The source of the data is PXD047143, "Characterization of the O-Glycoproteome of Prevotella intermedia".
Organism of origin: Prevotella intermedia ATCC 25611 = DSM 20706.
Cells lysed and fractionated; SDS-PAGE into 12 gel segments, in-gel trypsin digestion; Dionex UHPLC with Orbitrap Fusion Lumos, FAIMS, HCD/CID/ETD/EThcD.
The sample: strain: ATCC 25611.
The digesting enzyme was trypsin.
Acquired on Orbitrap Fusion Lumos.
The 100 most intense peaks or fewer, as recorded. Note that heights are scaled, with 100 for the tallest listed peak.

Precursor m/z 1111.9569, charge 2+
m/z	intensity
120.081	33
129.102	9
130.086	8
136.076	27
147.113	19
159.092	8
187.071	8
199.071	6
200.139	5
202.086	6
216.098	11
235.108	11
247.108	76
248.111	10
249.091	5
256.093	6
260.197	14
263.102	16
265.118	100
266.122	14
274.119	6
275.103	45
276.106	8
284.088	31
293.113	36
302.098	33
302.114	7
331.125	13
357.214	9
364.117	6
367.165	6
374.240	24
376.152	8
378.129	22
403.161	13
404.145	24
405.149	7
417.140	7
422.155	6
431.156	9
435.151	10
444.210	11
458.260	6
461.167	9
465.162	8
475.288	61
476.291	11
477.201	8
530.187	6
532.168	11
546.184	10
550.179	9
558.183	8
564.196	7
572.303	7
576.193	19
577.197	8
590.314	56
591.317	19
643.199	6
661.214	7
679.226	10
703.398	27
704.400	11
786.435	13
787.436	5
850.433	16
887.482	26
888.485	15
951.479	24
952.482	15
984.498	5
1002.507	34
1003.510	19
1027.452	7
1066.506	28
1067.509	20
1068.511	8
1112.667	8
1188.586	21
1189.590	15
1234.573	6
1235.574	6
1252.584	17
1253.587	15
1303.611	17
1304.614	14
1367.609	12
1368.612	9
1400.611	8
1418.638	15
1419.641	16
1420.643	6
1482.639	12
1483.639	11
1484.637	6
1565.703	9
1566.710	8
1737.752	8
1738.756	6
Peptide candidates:
- EYEGDFDDWDTM[Oxidation]IDTNIK (0.99)
Modified residues: oxidation on M12
Calculated monoisotopic mass: 2221.8998 Da
Precursor mass error: -0.2 ppm
Bond coverage: 14 of 17
Precursor neutral mass: 2221.899 Da
Stretches of unproven order: E1-Y2, G4-F6
Matched peaks: a2 265.118, y4 475.288, y5 590.314, b2-H2O 275.103, b2 293.113, y9-CH4SO 1002.507, immonium F 120.081, int(EGD) 302.098, int(EGD-H2O) 284.088, y9 1066.506, immonium Y 136.076, y6 703.398, y8-CH4SO 887.482, b3-H2O 404.145, y3 374.240, y8 951.479, int(DFD) 378.129, y10-CH4SO 1188.586, y9 iso1 1067.509, y1 147.113, b5-H2O 576.193, y9-CH4SO iso1 1003.510, y5 iso1 591.317, y11-CH4SO 1303.611, y10 1252.584, int(DF) 263.102, y12-CH4SO iso1 1419.641, y7 850.433, y10-CH4SO iso1 1189.590, y10 iso1 1253.587, y8-CH4SO iso1 888.485, y12-CH4SO 1418.638, y8 iso1 952.482, a2 iso1 266.122, y2 260.197, y11-CH4SO iso1 1304.614, int(WDT) 403.161, y7-CH4SO 786.435, int(DTN) 331.125, y12 1482.639, y11 1367.609, int(TN) 216.098, y12 iso1 1483.639, y6 iso1 704.400, int(DF-CO) 235.108, int(IDTN) 444.210, y4 iso1 476.291, int(DDWD) 532.168, int(GDFD) 435.151, y3-NH3 357.214, b4-H2O 461.167, y11 iso1 1368.612, y1-H2O 129.102, y13-CH4SO 1565.703, b2-H2O iso1 276.106, immonium W 159.092, y13-CH4SO iso1 1566.710, y9 iso2 1068.511, int(M[Oxidation]ID) 376.152, int(YEGD) 465.162, int(EG) 187.071, y1-NH3 130.086, y15-CH4SO 1737.752, int(DTM[Oxidation]I) 477.201, b5-H2O iso1 577.197, b3-H2O iso1 405.149, int(DDW) 417.140, y5-H2O 572.303, int(DW) 302.114, y12 iso2 1484.637, y10-H2O iso1 1235.574, y4-NH3 458.260, y10-H2O 1234.573, y12-CH4SO iso2 1420.643, int(DTM[Oxidation]) 364.117, y15-CH4SO iso1 1738.756, b3 422.155, int(DW-CO) 274.119, y7-CH4SO iso1 787.436, int(TM[Oxidation]) 249.091